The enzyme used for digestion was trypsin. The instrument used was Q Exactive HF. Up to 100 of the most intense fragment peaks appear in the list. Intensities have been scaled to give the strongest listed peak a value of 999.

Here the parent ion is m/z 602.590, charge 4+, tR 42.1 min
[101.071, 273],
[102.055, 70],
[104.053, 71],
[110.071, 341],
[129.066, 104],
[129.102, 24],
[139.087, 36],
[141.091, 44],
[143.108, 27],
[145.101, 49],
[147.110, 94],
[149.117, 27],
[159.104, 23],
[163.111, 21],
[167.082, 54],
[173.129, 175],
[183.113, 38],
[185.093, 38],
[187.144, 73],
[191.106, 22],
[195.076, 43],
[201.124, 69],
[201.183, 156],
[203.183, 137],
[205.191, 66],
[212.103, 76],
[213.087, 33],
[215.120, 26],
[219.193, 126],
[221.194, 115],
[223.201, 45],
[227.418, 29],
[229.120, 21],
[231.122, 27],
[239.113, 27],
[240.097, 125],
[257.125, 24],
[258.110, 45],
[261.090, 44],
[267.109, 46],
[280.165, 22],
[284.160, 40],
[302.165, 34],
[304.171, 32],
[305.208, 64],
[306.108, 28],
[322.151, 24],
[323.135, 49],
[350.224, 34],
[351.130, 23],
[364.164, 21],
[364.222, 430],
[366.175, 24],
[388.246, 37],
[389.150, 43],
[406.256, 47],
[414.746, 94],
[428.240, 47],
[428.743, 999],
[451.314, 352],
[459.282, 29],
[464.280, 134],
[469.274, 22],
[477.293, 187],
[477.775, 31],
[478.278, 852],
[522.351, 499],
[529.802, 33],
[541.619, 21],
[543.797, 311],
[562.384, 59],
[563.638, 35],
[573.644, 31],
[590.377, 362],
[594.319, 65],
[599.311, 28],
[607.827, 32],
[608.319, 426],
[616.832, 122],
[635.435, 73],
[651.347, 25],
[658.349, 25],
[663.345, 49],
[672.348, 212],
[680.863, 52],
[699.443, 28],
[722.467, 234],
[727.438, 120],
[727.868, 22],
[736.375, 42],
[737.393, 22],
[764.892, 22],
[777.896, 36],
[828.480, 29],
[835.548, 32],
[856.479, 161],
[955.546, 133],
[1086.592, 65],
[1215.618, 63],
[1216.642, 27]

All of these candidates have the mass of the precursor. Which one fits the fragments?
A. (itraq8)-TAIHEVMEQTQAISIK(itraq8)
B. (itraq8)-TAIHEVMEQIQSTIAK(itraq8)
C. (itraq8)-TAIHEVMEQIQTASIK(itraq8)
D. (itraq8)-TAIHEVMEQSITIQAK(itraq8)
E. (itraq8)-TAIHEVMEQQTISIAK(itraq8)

Answer E: (itraq8)-TAIHEVMEQQTISIAK(itraq8). Ion matches (b and y): 16 for A, 17 for B, 16 for C, 16 for D and 20 for E.

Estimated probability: 99%
Assignments:
immonium Q: 101.071
immonium E: 102.055
immonium M: 104.053
immonium H: 110.071
int(IS-CO): 173.129
int(IS-H2O): 183.113
int(IS): 201.124
int(HE-CO): 239.113
int(QQ): 257.125
int(ME): 261.090
int(HE): 267.109
tag ion: 305.208
b4++: 364.222
int(HEV): 366.175
int(MEQ): 389.150
b1: 406.256
b5++: 428.743
y1: 451.314
b2-H2O: 459.282
b6-H2O++: 469.274
b2: 477.293
b6++: 478.278
y2: 522.351
b7++: 543.797
a3: 562.384
b3: 590.377
b8-H2O++: 599.311
b8++: 608.319
y3: 635.435
b9-H2O++: 663.345
b9++: 672.348
a4: 699.443
y4: 722.467
b4: 727.438
b10-NH3++: 727.868
b10++: 736.375
b11-H2O++: 777.896
a5: 828.480
y5: 835.548
b5: 856.479
b6: 955.546
b7: 1086.592
b8: 1215.618